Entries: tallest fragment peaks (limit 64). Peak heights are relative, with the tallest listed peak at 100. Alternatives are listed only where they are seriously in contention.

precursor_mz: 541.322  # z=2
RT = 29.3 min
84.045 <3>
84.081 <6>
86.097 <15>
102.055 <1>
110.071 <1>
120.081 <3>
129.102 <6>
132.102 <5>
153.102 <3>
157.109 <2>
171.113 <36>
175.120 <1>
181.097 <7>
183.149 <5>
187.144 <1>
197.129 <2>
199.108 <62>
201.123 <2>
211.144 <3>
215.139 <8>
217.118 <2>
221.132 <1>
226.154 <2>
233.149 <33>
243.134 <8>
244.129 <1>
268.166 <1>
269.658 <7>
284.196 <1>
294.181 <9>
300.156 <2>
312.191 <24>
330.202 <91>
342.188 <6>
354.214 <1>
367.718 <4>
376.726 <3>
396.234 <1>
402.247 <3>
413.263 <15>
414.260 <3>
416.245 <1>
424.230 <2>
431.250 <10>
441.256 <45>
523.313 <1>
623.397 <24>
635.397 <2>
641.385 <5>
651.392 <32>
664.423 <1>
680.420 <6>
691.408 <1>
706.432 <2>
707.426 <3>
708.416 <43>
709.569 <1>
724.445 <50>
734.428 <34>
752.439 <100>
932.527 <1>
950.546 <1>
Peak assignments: 132.10 y1 +L, 233.15 y2 +T, 330.20 y3 +P, 431.25 y4 +T, 641.39 y6 +PI, 342.19 b3 +RNA, 441.26 b4 +V, 269.66 b5^2+ +P, 651.39 b6 +I, 752.44 b7 +T, 376.73 b7^2+, 950.55 b9 +PT, 215.14 y2-18, 312.19 y3-18, 424.23 b4-17, 734.43 b7-18, 367.72 b7-18^2+, 416.25 b8-18^2+, 932.53 b9-18, 413.26 a4, 623.40 a6, 724.45 a7, 171.11 internal-AV, 181.10 internal-TP-18, 183.15 internal-PI-28, 197.13 internal-VP, 199.11 internal-TP, 211.14 internal-PI, 268.17 internal-AVP, 300.16 internal-TPT, 86.10 L/I immonium
Putative peptide: RNAVPITPTL
ID confidence: firm
Modifications: none | Formula: C48H84N14O14 | Share of listed intensity explained: 84% | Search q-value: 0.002 | Termini: one end was not made by the enzyme

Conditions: Organisms in this study: Bos taurus and Ovis aries. Sample conditions: material: cheese; extract: water extract, Folch upper phase, C18 SPE peptides. The digesting enzyme was trypsin. Mass spectrometer used: Q Exactive.